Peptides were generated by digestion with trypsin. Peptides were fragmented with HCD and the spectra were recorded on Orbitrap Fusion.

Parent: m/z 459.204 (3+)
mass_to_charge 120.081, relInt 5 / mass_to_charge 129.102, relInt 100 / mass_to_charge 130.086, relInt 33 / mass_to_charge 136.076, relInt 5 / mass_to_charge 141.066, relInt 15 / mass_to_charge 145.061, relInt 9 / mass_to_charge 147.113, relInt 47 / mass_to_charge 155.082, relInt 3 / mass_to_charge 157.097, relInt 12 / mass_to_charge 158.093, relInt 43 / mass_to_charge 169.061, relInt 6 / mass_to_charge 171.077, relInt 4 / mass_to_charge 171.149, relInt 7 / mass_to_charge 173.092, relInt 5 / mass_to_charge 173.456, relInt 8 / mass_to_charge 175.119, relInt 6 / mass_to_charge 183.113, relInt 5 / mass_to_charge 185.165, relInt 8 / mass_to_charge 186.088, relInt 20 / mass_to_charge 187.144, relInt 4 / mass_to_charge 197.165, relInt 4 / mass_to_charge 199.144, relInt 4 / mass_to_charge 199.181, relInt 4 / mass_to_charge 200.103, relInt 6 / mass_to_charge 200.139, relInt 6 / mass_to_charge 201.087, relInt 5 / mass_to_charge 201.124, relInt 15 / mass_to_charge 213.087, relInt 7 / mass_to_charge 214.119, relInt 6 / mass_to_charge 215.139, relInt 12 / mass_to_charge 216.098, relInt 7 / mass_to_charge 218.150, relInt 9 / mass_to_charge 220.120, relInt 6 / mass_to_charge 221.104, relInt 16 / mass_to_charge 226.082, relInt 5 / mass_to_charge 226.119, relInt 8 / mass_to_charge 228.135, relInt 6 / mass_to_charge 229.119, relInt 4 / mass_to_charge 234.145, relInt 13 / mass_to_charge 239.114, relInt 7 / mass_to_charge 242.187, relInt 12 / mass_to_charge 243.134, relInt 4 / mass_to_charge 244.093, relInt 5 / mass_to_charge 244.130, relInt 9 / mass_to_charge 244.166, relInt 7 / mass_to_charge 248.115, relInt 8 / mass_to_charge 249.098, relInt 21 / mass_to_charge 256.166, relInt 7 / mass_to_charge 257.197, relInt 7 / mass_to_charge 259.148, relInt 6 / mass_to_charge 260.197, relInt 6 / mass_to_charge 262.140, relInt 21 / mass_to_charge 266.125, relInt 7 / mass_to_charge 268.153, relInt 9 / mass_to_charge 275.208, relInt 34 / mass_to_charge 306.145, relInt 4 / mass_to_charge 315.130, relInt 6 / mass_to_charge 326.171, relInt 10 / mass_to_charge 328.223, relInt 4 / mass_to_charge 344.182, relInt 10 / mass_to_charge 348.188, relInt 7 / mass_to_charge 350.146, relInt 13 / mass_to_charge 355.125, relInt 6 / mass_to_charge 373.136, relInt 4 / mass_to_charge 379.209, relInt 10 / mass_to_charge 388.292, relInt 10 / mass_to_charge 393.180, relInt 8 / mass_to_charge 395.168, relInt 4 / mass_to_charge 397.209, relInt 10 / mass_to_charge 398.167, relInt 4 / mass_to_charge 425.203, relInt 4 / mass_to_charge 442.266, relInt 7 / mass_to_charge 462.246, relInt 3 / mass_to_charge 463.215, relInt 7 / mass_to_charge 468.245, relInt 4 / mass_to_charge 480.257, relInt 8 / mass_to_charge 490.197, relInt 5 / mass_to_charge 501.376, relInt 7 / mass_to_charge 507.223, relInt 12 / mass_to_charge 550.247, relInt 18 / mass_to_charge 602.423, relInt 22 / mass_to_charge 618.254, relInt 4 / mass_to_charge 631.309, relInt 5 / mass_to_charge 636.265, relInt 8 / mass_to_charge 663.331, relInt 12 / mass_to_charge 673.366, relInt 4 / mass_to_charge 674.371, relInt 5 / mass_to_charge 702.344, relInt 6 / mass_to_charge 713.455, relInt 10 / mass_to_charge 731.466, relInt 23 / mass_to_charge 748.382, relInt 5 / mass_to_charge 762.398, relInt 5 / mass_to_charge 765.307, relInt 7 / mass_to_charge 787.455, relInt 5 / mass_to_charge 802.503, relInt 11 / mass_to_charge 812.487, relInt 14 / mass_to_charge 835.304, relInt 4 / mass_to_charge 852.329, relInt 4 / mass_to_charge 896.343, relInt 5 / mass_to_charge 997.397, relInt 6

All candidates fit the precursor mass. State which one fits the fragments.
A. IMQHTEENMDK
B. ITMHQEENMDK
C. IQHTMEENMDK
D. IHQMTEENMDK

IQHTMEENMDK, listed as C.

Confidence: very strong, 99%
Fragment annotation:
129.102  y(1)-H2O
147.113  y(1)
130.086  y(1)-NH3
262.140  y(2)
507.223  y(4)
379.209  b(3)
244.130  y(2)-H2O
393.180  y(3)
636.265  y(5)
480.257  b(4)
765.307  y(6)
997.397  y(8)
490.197  y(4)-NH3
896.343  y(7)
618.254  y(5)-H2O
462.246  b(4)-H2O
Probable co-eluting peptide: NAETLIKK/2 at m/z 458.78, with b(2) 186.088, y(2) 275.208, b(3) 315.130, y(3) 388.292, y(4) 501.376, y(5) 602.423, y(6) 731.466, y(7) 802.503